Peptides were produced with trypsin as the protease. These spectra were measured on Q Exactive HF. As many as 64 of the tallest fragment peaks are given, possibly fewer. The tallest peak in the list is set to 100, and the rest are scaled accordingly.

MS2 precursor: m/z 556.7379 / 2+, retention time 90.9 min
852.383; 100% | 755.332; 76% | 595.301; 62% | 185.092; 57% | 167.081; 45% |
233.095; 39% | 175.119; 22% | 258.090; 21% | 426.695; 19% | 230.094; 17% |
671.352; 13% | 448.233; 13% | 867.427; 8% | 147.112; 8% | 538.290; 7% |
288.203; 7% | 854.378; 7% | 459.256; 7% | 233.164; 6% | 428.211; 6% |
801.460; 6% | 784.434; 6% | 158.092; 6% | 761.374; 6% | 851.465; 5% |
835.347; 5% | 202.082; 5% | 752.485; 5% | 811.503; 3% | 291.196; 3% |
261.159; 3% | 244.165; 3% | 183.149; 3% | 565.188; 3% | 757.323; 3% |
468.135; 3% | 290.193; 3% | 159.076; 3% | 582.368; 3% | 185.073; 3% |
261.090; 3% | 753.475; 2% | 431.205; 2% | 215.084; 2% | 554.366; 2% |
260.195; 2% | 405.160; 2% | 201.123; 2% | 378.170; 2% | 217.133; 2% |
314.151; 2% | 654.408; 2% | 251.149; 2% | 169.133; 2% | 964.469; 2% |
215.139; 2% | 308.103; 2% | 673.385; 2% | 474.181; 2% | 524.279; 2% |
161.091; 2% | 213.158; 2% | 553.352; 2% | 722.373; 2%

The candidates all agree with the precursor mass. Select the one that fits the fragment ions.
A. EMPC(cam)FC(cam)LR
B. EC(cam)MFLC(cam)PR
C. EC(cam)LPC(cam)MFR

Chosen: A (EMPC(cam)FC(cam)LR).

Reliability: near certain
Peaks accounted for: y1 at 175.119 | y2 at 288.203 | y3 at 448.233 | y4 at 595.301 | y5 at 755.332 | y5++ at 378.170 | y6 at 852.383 | y6++ at 426.695 | b2 at 261.090 | y1-NH3 at 158.092 | y3-NH3 at 431.205 | a2 at 233.095 | int PC(cam)-CO at 230.094 | int PC(cam) at 258.090 | int C(cam)F at 308.103 | int PC(cam)F at 405.160 | int C(cam)FC(cam) at 468.135 | int PC(cam)FC(cam) at 565.188